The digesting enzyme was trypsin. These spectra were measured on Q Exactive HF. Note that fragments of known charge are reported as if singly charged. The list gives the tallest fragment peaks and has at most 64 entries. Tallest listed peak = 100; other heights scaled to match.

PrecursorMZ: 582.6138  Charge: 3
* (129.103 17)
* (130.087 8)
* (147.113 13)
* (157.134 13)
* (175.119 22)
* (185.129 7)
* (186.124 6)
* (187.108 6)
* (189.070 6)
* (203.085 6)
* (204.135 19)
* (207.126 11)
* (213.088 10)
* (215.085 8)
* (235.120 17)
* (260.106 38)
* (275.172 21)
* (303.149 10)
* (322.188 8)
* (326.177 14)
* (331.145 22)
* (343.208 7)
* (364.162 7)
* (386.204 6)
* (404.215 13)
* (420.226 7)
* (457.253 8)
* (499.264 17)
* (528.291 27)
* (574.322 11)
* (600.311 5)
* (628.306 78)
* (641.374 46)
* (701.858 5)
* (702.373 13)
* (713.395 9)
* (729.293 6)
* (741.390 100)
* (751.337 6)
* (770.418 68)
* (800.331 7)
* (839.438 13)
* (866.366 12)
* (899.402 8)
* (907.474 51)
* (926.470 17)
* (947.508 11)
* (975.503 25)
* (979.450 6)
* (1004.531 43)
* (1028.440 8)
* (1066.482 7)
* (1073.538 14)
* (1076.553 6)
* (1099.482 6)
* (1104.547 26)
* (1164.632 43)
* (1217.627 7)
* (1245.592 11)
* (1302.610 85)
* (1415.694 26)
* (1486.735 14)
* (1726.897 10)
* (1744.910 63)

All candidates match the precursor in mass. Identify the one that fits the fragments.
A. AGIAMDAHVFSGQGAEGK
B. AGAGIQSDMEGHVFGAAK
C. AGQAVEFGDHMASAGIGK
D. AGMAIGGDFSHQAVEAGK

Answer: D
Per candidate, the matched b and y ions number 4 for A, 1 for B, 2 for C and 16 for D.

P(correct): 99%
Explained peaks: [(1302.610, "y13+"), (260.106, "b3+"), (1415.694, "y14+"), (331.145, "b4+"), (275.172, "y3+"), (204.135, "y2+"), (926.470, "y9+"), (129.103, "y1-H2O+"), (1073.538, "y10+"), (1486.735, "y15+"), (147.113, "y1+"), (404.215, "y4+"), (839.438, "y8+"), (702.373, "y7+"), (574.322, "y6+"), (1245.592, "y12+"), (303.149, "a4+"), (130.087, "y1-NH3+"), (420.226, "y8++"), (386.204, "y4-H2O+"), (186.124, "y2-H2O+"), (187.108, "y2-NH3+")]